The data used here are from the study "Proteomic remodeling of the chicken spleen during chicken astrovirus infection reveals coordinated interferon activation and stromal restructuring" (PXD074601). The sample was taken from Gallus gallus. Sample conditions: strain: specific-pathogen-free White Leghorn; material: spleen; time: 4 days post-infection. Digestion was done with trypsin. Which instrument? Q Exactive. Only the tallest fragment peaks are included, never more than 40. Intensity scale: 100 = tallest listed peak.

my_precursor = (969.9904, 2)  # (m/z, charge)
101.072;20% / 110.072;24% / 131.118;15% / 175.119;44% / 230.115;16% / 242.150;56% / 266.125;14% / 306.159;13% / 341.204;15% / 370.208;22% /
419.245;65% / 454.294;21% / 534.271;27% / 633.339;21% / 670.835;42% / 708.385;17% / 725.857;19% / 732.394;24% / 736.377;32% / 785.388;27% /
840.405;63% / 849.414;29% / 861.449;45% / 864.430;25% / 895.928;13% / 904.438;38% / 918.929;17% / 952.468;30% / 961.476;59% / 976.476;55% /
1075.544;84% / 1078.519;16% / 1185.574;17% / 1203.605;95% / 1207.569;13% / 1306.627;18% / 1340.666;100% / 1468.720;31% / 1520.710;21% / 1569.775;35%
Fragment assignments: y1 +R (175.119) | y2 +M (306.159) | y3 +I (419.245) | y4 +D (534.271) | y5 +V (633.339) | y7 +EV (861.449) | y8 +D (976.476) | y9 +V (1075.544) | y10 +Q (1203.605) | y11 +H (1340.666) | y11(2+) (670.835) | y12 +Q (1468.720) | y13 +T (1569.775) | y13(2+) (785.388) | y14(2+) +Q (849.414) | b2 +LQ (242.150) | b3 +Q (370.208) | b6 +TQH (736.377) | b7 +Q (864.430) | b9 +VD (1078.519) | b10 +E (1207.569) | b11 +V (1306.627) | y12-H2O(2+) (725.857) | y14-H2O(2+) (840.405) | y15-H2O(2+) (904.438) | precursor-NH3(2+) (961.476) | int. QT (230.115) | int. QH (266.125) | Imm-Q (101.072) | Imm-H (110.072)
Top candidate: LQQTQHQVDEVVDIMR
ID confidence: 0.99
Modifications: none; Formula: C81H135N25O28S; Calculated monoisotopic mass: 1937.9629 Da; Precursor error: +1.7 ppm; Intensity explained: 86%; Bonds covered: 14 of 15; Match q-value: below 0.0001; Species: Gallus gallus; Measured neutral mass: 1937.966 Da